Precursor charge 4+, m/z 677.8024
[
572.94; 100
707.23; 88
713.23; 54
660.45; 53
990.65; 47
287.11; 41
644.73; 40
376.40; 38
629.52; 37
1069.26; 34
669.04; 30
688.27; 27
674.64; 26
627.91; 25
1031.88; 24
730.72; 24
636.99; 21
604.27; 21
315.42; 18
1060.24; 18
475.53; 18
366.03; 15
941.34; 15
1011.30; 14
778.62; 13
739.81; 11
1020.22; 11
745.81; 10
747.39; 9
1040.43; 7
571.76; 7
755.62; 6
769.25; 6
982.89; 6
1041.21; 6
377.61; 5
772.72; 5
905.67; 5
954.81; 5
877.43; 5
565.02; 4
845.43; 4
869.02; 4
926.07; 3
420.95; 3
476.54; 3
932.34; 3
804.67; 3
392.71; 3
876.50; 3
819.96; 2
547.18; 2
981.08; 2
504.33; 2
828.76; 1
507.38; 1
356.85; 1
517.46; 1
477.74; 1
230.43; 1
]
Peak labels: [(376.40, "y1"), (475.53, "y2"), (287.11, "y3^2+"), (629.52, "y4"), (315.42, "y4^2+"), (730.72, "y5"), (845.43, "b5"), (804.67, "b11^2+"), (869.02, "b12^2+"), (926.07, "b13^2+"), (636.99, "b14^3+"), (1069.26, "b17^2+"), (517.46, "b3-H3PO4"), (876.50, "b6-H3PO4"), (565.02, "b8-H3PO4^2+"), (755.62, "b11-H3PO4^2+"), (819.96, "b12-H3PO4^2+"), (905.67, "b14-H3PO4^2+"), (604.27, "b14-H3PO4^3+"), (941.34, "b15-H3PO4^2+"), (627.91, "b15-H3PO4^3+"), (1020.22, "b17-H3PO4^2+"), (1060.24, "b17-H2O^2+"), (366.03, "y5^2+ or b4^2+"), (660.45, "b15^3+ or y16^3+"), (476.54, "y2 13C")]
Best hit: [TMT6plex]-FAS[Phospho]DDEHDEHDENGATGPVK[TMT6plex] (prob. 99%)
Monoisotopic mass: 2707.1805 Da | Precursor mass error: +0.0 ppm | Bond coverage: 10 of 19 | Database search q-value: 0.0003 | Protein: Lupus La protein (SSB, P05455) | Organism: Homo sapiens | Residues whose order the peaks leave open: F1-D5, E6-D11

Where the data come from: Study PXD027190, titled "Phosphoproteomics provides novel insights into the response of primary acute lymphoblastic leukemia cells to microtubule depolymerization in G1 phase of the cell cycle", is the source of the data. The sample material stems from Homo sapiens. Recorded for this sample: strain: ALL-5 primary acute lymphoblastic leukemia cells; material: cells (G1 phase, elutriated); health: acute lymphoblastic leukemia; medium: Iscove's Modified Dulbecco's Medium with supplements; extract: phosphopeptide enriched (TiO2 and Fe-NTA). Proteins were digested with trypsin. Run on Orbitrap Fusion Lumos. Fragment masses are of low resolution, good to about 0.5 m/z.